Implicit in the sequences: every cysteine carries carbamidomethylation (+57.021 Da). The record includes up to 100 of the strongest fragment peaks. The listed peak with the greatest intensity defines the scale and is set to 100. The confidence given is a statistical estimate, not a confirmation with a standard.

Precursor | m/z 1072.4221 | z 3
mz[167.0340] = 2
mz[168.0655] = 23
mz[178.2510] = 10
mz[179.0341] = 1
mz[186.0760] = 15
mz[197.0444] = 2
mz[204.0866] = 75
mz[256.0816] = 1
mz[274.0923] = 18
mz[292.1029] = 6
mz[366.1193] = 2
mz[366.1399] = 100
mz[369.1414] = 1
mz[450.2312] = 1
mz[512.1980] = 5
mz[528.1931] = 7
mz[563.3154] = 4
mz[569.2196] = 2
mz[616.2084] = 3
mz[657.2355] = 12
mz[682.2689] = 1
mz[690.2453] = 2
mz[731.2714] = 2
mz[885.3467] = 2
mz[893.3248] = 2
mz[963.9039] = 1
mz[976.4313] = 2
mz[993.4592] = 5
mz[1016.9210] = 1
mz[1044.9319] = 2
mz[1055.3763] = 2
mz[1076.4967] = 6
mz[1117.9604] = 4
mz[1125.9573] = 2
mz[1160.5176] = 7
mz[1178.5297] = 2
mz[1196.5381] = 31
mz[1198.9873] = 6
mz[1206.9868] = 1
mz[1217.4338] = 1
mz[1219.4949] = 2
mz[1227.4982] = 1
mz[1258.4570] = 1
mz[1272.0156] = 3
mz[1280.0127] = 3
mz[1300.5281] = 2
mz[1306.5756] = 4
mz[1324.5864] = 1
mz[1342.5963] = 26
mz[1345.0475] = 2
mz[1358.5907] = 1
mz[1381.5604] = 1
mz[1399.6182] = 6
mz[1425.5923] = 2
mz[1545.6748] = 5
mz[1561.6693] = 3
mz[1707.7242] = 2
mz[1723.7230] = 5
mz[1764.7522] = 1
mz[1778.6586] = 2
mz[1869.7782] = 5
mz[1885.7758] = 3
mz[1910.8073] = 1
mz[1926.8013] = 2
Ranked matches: {"N(HexNAc4Hex6Fuc1NeuAc1)NSDISSTR": 0.90}
Mods: an N-glycan of composition HexNAc4Hex6Fuc1NeuAc1 on N1
Molecular formula: C122H203N19O80
Calculated mass: 3214.2401 Da
Share of listed intensity explained: 76%
Bond coverage: 2 of 8
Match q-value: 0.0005
Protein: Immunoglobulin heavy constant mu (IGHM, P01871)
Protein positions: 46-54
Taxon: Homo sapiens
Measured neutral mass: 3214.244 Da
Residues the ladder does not order: N1-D4, S6-R9
Matched peaks: ox HexNAc-2H2O at 168.0655 | ox HexNAc-H2O at 186.0760 | ox HexNAc at 204.0866 | ox NeuAc-H2O at 274.0923 | ox NeuAc at 292.1029 | ox HexHexNAc at 366.1399 | y4 at 450.2312 | ox HexHexNAcFuc at 512.1980 | ox Hex2HexNAc at 528.1931 | y5 at 563.3154 | ox HexHexNAcNeuAc at 657.2355 | Y0 at 993.4592 | Y1 at 1196.5381 | Y1+Fuc at 1342.5963 | Y2 at 1399.6182 | Y2+Fuc at 1545.6748 | Y3 at 1561.6693 | Y4 at 1723.7230 | Y5 at 1885.7758

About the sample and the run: Organism(s): Homo sapiens. Sample details: material: blood plasma IgG; clinical group: healthy control. Proteins were subjected to digestion with trypsin. The fragmentation method was HCD, and the measurements were made on Orbitrap Fusion Lumos.